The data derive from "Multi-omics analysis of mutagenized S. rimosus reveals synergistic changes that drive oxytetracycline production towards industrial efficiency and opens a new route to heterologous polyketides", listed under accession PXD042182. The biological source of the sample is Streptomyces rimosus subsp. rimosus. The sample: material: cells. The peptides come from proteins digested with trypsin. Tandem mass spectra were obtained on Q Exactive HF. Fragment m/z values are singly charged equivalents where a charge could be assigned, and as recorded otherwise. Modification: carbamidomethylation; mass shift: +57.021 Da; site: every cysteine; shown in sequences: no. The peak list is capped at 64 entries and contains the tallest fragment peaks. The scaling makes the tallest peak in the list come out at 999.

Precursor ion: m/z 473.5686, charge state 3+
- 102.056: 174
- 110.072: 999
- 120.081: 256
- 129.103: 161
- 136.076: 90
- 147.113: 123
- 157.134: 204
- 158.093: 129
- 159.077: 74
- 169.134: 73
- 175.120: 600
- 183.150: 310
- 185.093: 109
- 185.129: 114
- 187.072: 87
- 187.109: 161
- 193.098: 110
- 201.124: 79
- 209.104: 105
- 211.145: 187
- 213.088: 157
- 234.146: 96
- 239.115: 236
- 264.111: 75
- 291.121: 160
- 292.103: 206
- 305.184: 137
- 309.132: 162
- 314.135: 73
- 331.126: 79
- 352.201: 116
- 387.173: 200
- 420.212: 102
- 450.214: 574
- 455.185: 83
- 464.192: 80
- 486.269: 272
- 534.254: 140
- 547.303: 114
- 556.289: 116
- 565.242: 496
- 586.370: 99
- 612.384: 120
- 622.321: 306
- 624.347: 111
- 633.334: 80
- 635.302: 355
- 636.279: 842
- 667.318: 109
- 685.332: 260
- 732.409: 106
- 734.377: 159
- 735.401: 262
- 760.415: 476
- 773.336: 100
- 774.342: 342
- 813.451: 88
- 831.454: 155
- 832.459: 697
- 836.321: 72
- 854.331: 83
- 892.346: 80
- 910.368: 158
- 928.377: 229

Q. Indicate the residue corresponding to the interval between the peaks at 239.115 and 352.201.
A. Gap 113.086: leucine or isoleucine (L/I), residue mass 113.084.

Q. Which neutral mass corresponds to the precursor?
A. M = (m/z − 1.00728) × 3 = 1417.684 Da.

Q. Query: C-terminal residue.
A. Residue: lysine (K).

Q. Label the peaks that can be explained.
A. y1 +K at 147.11 | y2 +S at 234.15 | y3 +A at 305.18 | y4 +D at 420.21 | y5 +N at 534.25 | y6 +T at 635.30 | y7 +V at 734.38 | b2 +HT at 239.12 | b3 +I at 352.20 | b5 +FG at 556.29 | b6 +E at 685.33 | y1-H2O at 129.10 | b6-H2O at 667.32 | internal TND at 331.13 | imm(E) at 102.06 | imm(H) at 110.07 | imm(F) at 120.08

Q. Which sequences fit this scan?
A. HTIFGEVTNDASK
P(correct): 99%
Other possibilities: n/a

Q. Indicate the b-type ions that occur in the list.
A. b2, b3, b5 and b6.

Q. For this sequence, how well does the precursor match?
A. From the calculated m/z, 473.5685, an error of +0.1 ppm follows.

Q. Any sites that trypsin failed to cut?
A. No.

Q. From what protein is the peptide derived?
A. Peptidyl-prolyl cis-trans isomerase (cypB, A0ABY3Z7H8), residues 131 to 143.